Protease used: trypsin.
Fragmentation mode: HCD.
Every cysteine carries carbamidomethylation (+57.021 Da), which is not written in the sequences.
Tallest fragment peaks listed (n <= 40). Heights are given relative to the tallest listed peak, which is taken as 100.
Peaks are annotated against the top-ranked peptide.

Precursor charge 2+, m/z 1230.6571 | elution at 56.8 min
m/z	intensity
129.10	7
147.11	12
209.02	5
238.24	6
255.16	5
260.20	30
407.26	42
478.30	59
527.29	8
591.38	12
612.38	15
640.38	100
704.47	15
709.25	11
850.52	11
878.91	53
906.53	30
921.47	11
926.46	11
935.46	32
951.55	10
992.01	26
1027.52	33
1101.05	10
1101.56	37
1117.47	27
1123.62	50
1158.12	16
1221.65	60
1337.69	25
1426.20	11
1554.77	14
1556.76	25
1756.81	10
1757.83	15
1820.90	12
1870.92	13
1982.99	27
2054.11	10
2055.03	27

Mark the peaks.
| m/z | ion |
|---|---|
| 129.10 | y1-18 |
| 147.11 | y1 |
| 260.20 | y2 |
| 407.26 | y3 |
| 478.30 | y4 |
| 527.29 | b5 |
| 591.38 | y5 |
| 612.38 | a6 |
| 640.38 | b6 |
| 704.47 | y6 |
| 878.91 | b17^2 |
| 906.53 | y8 |
| 926.46 | b18-18^2 |
| 935.46 | b18^2 |
| 992.01 | b19^2 |
| 1027.52 | b20^2 |
| 1101.05 | b21^2 |
| 1337.69 | y12 |
| 1554.77 | b15 |
| 1756.81 | b17 |
| 1757.83 | b17 isotope |
| 1982.99 | b19 |

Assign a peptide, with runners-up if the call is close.
RPVSSIPLTGDSQTDSDIIAFIK (prob. 99%)

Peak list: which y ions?
y1, y2, y3, y4, y5, y6, y8 and y12.